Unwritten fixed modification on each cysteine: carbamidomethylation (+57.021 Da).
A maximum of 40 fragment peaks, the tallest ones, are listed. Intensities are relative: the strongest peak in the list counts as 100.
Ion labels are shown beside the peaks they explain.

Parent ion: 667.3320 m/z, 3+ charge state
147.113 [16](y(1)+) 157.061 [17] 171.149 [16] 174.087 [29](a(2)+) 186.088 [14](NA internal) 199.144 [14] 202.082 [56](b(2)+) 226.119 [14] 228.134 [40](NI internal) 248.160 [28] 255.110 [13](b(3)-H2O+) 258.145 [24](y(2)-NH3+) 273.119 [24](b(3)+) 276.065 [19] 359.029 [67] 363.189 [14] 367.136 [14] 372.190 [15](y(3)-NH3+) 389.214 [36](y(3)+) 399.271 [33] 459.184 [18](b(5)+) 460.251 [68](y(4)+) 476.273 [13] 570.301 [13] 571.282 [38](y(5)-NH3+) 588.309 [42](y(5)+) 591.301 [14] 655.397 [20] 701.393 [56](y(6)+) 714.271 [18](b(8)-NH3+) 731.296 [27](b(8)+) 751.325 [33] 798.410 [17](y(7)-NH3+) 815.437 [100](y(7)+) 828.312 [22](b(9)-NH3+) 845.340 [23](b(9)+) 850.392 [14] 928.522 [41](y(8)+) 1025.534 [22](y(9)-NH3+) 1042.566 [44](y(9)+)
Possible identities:
- NSAGESNANINLNLQANQK (99%)
Theoretical neutral mass: 1998.9719 Da | Precursor mass error: +1.1 ppm | Intensity explained: 70% | Bonds covered: 13 of 18

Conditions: Taxonomy: Schistosoma mansoni. Sample details: material: esophageal fragment; time: adult, 45 days after mouse infection. Protease used: trypsin.